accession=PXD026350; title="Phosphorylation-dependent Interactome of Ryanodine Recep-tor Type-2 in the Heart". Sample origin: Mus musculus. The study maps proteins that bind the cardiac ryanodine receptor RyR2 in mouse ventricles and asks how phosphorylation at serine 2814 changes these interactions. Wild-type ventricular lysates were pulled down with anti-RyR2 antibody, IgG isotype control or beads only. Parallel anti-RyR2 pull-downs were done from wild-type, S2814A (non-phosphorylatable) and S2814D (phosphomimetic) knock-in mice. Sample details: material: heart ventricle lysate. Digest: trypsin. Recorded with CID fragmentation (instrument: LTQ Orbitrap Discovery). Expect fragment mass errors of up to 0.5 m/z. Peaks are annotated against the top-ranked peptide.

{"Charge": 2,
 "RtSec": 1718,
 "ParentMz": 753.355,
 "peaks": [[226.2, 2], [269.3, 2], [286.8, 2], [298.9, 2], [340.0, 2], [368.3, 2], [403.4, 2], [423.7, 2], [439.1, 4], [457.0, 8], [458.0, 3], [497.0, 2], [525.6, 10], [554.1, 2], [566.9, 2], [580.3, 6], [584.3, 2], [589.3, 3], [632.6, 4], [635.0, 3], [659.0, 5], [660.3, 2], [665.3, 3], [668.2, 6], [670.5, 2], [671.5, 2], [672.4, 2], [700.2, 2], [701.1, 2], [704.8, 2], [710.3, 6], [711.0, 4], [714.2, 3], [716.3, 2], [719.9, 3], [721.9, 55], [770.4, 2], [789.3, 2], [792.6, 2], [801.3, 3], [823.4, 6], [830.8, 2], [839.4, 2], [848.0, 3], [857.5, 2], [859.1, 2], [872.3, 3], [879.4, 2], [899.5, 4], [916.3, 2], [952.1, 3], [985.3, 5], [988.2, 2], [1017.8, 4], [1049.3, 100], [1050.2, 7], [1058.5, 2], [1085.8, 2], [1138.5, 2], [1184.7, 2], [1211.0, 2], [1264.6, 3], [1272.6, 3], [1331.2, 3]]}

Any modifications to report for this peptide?
Yes. Reportable: oxidation on M9.

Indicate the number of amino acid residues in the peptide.
Residue count: 14.

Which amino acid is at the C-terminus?
R, that is, arginine.

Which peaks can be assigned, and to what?
y5 = 589.3, y7 +SM[Oxidation] = 823.4, y9 +PE = 1049.3, y9++ = 525.6, y11 +SQ = 1264.6, b5 = 457.0, b5-H2O = 439.1, b7-H2O = 665.3, b5 M+1 = 458.0, y9 M+1 = 1050.2

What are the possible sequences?
AVASQPESM[Oxidation]DAVER (0.99)

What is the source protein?
4'-phosphopantetheine phosphatase (Pank4, Q80YV4), residues 463 to 476.

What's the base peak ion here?
For m/z 1049.3, the assignment is y9: the last 9 residues (PESMDAVER), charge 1+.

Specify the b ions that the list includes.
b5.

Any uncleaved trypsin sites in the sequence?
No.